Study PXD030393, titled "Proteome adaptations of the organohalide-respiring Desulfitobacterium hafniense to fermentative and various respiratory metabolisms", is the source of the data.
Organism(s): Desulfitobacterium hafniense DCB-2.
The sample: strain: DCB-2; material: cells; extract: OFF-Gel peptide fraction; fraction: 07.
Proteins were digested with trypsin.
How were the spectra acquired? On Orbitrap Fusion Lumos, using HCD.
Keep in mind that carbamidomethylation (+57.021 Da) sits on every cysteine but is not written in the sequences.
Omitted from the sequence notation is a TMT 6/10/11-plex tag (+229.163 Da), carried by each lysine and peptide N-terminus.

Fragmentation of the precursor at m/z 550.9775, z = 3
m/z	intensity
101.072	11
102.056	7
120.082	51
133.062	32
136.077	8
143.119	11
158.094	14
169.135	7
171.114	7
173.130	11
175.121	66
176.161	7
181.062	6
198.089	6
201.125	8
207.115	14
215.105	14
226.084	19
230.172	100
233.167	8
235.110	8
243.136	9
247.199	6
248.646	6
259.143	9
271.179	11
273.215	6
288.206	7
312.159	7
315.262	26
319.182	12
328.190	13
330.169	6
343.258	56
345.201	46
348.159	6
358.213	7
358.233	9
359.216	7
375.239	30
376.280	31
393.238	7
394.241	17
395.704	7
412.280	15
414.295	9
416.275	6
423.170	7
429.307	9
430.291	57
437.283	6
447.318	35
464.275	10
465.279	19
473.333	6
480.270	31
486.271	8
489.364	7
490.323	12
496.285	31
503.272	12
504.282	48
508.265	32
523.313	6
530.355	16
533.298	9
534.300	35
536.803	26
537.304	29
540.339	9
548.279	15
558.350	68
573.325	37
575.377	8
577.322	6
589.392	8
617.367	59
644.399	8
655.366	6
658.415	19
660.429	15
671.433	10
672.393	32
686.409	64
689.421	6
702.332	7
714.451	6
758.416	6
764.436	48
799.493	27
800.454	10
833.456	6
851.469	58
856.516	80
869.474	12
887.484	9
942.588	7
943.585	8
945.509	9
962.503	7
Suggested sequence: LSQNQSFLESLR
P(correct): 0.99
Alternatives: nothing close
Modifications: only the fixed ones | Theoretical neutral mass: 1649.8940 Da | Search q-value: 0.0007 | Source protein: Cobyrinate a,c-diamide synthase (cbiA, Q24Q43) | Species: Desulfitobacterium hafniense
Annotation: {"175.12": "y1", "288.21": "y2", "375.24": "y3", "504.28": "y4", "617.37": "y5", "764.44": "y6", "851.47": "y7", "343.26": "b1", "430.29": "b2", "558.35": "b3", "672.39": "b4", "800.45": "b5", "887.48": "b6", "158.09": "y1-NH3", "271.18": "y2-NH3", "358.21": "y3-NH3", "486.27": "y4-H2O", "833.46": "y7-H2O", "962.50": "y8-NH3", "412.28": "b2-H2O", "540.34": "b3-H2O", "655.37": "b4-NH3", "869.47": "b6-H2O", "315.26": "a1", "530.36": "a3", "644.40": "a4", "312.16": "LES-H2O internal", "330.17": "LES internal", "101.07": "immonium Q", "102.06": "immonium E", "120.08": "immonium F", "230.17": "whole tag"}